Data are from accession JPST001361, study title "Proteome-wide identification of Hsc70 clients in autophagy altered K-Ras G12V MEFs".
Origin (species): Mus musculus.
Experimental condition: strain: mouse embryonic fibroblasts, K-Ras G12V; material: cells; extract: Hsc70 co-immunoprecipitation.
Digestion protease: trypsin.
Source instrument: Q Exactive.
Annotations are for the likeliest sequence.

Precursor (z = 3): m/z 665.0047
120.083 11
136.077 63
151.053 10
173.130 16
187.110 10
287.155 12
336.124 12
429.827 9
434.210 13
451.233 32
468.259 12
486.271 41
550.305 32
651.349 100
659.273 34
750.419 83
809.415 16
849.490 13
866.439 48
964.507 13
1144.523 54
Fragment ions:
mz,ion
451.233,y3 +FRE
550.305,y4 +V
651.349,y5 +T
750.419,y6 +V
849.490,y7 +V
964.507,y8 +D
486.271,b4
809.415,b7 +PPE
866.439,b8 +G
1144.523,b10 +YD
434.210,y3-NH3
468.259,b4-H2O
659.273,int(PPEGYD)
120.083,immonium F
136.077,immonium Y
Leading candidate: ERVTPPEGYDVVTVFRE
Estimated probability: 99%
Theoretical neutral mass: 1991.9953 Da
Error: -1.5 ppm
Explained intensity: 89%
Bonds covered: 9 of 16
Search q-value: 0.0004
From protein: PDZ and LIM domain protein 1 (Pdlim1, O70400)
Residues: 311-327
Species: Mus musculus